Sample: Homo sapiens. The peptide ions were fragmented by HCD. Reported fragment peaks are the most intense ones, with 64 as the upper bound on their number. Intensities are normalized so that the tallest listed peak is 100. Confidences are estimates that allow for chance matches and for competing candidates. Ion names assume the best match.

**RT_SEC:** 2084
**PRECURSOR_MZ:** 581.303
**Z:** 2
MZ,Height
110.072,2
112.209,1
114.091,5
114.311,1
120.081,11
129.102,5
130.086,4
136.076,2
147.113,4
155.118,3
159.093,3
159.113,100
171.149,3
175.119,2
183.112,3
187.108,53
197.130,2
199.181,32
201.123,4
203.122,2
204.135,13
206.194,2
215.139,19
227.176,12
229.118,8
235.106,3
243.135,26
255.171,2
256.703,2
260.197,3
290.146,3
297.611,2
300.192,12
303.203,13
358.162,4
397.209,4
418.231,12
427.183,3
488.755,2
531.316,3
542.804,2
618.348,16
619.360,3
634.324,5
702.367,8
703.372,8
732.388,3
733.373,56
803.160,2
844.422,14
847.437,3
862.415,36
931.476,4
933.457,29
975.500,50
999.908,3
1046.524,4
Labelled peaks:
159.113 a2
733.373 y7
187.108 b2
975.500 y9
862.415 y8
243.135 int IE
215.139 int IE-CO
618.348 y6
303.203 y3
204.135 y2
300.192 b3
418.231 y4
229.118 int ID
129.102 y1-H2O
358.162 int IED
130.086 y1-NH3
147.113 y1
201.123 int SI
183.112 int SI-H2O
531.316 y5
First choice: SVIEDSIDVGK - 99%
PTMs: none | Chemical formula: C49H84N12O20 | Cleavages seen: 9 of 10 | Species: Homo sapiens | Neutral mass: 1160.591 Da